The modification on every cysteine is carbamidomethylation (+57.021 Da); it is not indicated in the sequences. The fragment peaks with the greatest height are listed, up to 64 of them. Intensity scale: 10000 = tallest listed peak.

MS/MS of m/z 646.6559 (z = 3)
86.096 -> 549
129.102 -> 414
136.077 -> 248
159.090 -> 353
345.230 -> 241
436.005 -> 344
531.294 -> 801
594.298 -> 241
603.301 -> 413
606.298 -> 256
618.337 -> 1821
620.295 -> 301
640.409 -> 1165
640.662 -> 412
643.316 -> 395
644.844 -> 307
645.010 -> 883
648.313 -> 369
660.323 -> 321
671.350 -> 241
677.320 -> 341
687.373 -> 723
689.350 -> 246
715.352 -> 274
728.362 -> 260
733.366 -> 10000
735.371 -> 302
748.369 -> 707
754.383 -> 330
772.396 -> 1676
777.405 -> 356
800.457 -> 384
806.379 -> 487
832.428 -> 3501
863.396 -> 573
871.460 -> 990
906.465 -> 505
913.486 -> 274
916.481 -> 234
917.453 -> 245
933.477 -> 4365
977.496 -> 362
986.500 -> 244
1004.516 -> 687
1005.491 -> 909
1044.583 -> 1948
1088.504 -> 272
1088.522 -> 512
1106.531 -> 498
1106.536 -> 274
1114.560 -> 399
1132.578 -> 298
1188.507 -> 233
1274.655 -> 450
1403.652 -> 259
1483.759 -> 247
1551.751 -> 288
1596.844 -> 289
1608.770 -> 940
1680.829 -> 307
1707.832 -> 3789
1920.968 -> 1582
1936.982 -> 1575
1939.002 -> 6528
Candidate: AWKEQYGAATVDSWLRG (prob. 99%)
Modified residues: none
Error: +1.4 ppm
Bonds covered: 11 of 16
Interpreted peaks: 86.096 -> imm. L/I, 136.077 -> imm. Y, 159.090 -> imm. W, 345.230 -> y3, 531.294 -> y4, 594.298 -> b11-H2O(2+), 603.301 -> b11(2+), 618.337 -> y5, 640.662 -> parent-H2O(3+), 643.316 -> b5, 648.313 -> y12(2+), 715.352 -> y6-H2O, 733.366 -> y6, 806.379 -> b6, 832.428 -> y7, 863.396 -> b7, 933.477 -> y8, 986.500 -> y9-H2O, 1004.516 -> y9, 1005.491 -> b9, 1088.522 -> b10-H2O, 1106.531 -> b10, 1114.560 -> y11-H2O, 1132.578 -> y11, 1680.829 -> y15

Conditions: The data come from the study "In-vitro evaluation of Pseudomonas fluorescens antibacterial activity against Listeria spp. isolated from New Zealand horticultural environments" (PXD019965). The sample material stems from Pseudomonas fluorescens. The sample: material: cells; medium: BHI broth; time: 24 h growth; extract: whole-cell lysate, tryptic digest. The protease used was trypsin. Acquisition instrument: TripleTOF 6600.